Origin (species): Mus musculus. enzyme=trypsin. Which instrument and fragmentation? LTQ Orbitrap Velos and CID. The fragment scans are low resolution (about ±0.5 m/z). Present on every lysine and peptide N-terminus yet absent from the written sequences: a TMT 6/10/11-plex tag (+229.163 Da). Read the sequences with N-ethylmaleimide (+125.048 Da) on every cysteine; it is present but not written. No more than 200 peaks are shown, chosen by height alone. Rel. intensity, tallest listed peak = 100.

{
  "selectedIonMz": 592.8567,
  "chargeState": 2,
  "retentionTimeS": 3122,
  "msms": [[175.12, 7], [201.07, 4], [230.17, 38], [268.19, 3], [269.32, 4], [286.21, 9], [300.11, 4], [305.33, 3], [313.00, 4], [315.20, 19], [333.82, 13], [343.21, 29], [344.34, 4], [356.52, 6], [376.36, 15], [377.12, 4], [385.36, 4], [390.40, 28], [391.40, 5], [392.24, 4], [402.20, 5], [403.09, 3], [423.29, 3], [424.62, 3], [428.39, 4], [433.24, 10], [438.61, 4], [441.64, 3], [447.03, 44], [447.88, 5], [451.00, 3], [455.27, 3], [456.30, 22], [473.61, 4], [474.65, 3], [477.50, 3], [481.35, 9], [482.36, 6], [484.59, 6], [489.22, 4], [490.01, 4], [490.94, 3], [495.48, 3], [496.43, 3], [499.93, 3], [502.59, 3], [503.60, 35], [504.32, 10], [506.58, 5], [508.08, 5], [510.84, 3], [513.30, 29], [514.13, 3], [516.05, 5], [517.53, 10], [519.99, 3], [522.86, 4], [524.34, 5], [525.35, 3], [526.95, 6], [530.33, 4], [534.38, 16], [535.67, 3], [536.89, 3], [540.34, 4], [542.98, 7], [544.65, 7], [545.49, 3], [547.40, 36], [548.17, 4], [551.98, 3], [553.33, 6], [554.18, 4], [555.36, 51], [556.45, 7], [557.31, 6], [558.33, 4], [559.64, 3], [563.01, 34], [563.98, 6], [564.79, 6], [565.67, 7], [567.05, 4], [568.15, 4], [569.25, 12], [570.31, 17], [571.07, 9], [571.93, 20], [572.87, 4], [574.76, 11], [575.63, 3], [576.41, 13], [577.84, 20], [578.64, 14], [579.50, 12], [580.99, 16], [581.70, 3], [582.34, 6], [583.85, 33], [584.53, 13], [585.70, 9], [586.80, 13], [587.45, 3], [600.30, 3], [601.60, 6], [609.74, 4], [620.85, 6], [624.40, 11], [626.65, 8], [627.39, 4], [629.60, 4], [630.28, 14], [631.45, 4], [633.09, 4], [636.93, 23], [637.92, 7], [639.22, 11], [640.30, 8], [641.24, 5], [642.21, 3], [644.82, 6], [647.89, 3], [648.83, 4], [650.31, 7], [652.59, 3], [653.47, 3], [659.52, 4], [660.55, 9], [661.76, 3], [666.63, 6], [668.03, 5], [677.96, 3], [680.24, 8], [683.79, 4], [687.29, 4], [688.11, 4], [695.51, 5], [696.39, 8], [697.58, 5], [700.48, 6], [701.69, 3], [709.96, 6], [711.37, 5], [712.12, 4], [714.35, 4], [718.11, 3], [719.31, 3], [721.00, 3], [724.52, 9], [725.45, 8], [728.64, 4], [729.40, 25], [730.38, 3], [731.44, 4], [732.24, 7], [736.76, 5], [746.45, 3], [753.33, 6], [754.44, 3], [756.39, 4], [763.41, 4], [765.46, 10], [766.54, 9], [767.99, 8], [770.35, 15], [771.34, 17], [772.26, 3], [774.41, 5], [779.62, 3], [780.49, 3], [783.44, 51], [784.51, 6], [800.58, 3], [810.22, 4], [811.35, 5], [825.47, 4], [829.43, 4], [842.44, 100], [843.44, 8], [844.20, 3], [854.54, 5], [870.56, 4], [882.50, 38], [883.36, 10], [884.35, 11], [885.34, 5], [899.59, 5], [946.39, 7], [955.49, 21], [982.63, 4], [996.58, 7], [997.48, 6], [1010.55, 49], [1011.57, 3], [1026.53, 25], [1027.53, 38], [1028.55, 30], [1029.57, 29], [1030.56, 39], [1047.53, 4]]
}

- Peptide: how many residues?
  Number of residues: 7.

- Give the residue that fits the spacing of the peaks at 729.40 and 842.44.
  Spacing 113.04 -> leucine or isoleucine (L/I), residue mass 113.08.

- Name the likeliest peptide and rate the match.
  ILVCVQR - strong; or LLVCVQR - very weak

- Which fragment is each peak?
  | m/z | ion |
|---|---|
| 175.12 | y1 |
| 402.20 | y3 |
| 630.28 | y4 |
| 729.40 | y5 |
| 842.44 | y6 |
| 343.21 | b1 |
| 456.30 | b2 |
| 555.36 | b3 |
| 783.44 | b4 |
| 882.50 | b5 |
| 1010.55 | b6 |
| 765.46 | b4-18 |
| 315.20 | a1 |
| 583.85 | precursor-18(2+) |
| 556.45 | b3 iso1 |
| 631.45 | y4 iso1 |
| 730.38 | y5 iso1 |
| 784.51 | b4 iso1 |
| 843.44 | y6 iso1 |
| 883.36 | b5 iso1 |
| 1011.57 | b6 iso1 |

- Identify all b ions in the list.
  b1, b2, b3, b4, b5 and b6.

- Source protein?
  Ribosome quality control complex subunit NEMF (Nemf, Q8CCP0), residues 225 to 231 (shared; other genes: 1).